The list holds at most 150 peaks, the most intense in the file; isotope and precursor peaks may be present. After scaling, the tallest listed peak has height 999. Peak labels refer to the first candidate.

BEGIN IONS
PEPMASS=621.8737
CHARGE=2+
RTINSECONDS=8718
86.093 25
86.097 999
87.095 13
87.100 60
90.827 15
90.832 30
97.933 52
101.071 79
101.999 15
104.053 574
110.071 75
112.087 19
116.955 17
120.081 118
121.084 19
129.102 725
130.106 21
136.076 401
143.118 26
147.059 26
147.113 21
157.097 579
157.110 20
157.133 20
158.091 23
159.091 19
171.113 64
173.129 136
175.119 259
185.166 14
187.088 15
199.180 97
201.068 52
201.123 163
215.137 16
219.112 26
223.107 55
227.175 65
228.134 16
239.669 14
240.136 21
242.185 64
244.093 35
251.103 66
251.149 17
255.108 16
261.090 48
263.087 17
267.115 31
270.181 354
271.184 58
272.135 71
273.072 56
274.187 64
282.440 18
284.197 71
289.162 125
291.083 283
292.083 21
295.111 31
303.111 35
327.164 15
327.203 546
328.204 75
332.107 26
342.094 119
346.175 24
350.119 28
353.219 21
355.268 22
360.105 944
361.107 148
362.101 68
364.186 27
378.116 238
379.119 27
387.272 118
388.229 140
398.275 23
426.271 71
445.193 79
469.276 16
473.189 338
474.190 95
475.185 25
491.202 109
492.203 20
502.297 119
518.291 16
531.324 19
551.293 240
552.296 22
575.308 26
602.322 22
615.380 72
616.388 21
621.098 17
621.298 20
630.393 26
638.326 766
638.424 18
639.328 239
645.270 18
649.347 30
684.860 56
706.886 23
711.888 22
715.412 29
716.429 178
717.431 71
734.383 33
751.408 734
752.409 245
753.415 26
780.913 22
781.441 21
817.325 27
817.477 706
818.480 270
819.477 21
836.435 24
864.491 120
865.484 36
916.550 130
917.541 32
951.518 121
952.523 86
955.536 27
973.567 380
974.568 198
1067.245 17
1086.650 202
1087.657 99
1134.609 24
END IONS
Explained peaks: y1 = 175.12, y2 = 274.19, y3 = 387.27, y4 = 502.30, y5 = 615.38, y6 = 716.43, y7 = 817.48, y8 = 916.55, y9 = 973.57, y10 = 1086.65, b1 = 157.10, b2 = 270.18, b3 = 327.20, b4 = 426.27, y1-H2O = 157.11, y1-NH3 = 158.09, a1 = 129.10, a2 = 242.19, a4 = 398.28, internal LG-CO = 143.12, internal LG = 171.11, internal VT-CO = 173.13, internal VT = 201.12, internal TL = 215.14, L/I immonium = 86.10, R-NH3 immonium = 112.09, L/I immonium isotope = 87.10, a1 isotope = 130.11, b2 isotope = 271.18, b3 isotope = 328.20, y5 isotope = 616.39, y6 isotope = 717.43, y7 isotope = 818.48, y7 2nd isotope = 819.48, y9 isotope = 974.57, y10 isotope = 1087.66
Likeliest peptide: [Carbamyl]-ILGVTTLDIVR (confidence 85%)
Mods: carbamylation on the N-terminus | Calculated mass: 1241.7343 Da | Matched intensity: 45% | Neutral mass: 1241.733 Da

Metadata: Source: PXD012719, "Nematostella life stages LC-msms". Organism of origin: Nematostella vectensis. Proteins were subjected to digestion with trypsin. Mass spectrometer: Q Exactive. Fragmentation method: HCD.